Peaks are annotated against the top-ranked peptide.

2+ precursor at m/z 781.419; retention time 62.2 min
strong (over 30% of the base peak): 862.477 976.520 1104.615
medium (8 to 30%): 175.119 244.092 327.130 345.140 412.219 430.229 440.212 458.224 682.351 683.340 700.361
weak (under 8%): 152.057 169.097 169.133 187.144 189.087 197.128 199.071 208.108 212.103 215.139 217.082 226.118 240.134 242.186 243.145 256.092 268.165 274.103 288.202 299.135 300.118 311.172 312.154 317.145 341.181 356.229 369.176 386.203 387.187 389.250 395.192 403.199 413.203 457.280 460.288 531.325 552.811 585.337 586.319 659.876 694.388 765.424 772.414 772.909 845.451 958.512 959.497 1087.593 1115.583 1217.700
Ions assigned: y1 +R at 175.12 | y2 +L at 288.20 | y3 +T at 389.25 | y4 +A at 460.29 | y5 +A at 531.33 | y6 +Y at 694.39 | y7 +A at 765.42 | y8 +P at 862.48 | y9 +N at 976.52 | y10 +K at 1104.62 | y10 2+ at 552.81 | y11 +L at 1217.70 | y12 2+ +T at 659.88 | b3 +AGD at 244.09 | b4 +T at 345.14 | b5 +L at 458.22 | b6 +K at 586.32 | b7 +N at 700.36 | y8-NH3 at 845.45 | y9-H2O at 958.51 | y9-NH3 at 959.50 | y10-NH3 at 1087.59 | b4-H2O at 327.13 | b5-H2O at 440.21 | b7-H2O at 682.35 | b7-NH3 at 683.34 | a4 at 317.15 | a5 at 430.23 | parent-H2O 2+ at 772.41 | parent-NH3 2+ at 772.91 | int PA at 169.10 | int TL-CO at 187.14 | int DT-CO at 189.09 | int TL-H2O at 197.13 | int DT-H2O at 199.07 | int NP at 212.10 | int TL at 215.14 | int DT at 217.08 | int LK at 242.19 | int KN at 243.15 | int GDT-H2O at 256.09 | int GDT at 274.10 | int LKN at 356.23 | int GDTL at 387.19 | int PAYA at 403.20 | int TLKN at 457.28
Possible identities:
- AGDTLKNPAYAATLR, confident
Elemental formula: C68H112N20O22; Calculated mass: 1560.8260 Da; Bond coverage: 12 of 14; Protein: Glutathione hydrolase proenzyme (ggt, Q5LVR7); Species: Ruegeria pomeroyi; Residues the ladder does not order: A1-D3

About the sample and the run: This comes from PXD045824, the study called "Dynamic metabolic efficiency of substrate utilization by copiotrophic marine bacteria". Organisms in this study: Alteromonas macleodii and Ruegeria pomeroyi DSS-3. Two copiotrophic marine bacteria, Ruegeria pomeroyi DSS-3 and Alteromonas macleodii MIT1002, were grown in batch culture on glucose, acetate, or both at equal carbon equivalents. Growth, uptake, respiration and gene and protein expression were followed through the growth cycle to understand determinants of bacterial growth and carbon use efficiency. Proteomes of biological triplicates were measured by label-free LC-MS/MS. The sample: strain: DSS-3; material: cells; medium: glucose + acetate. Digestion protease: trypsin. These spectra were measured on Orbitrap Fusion.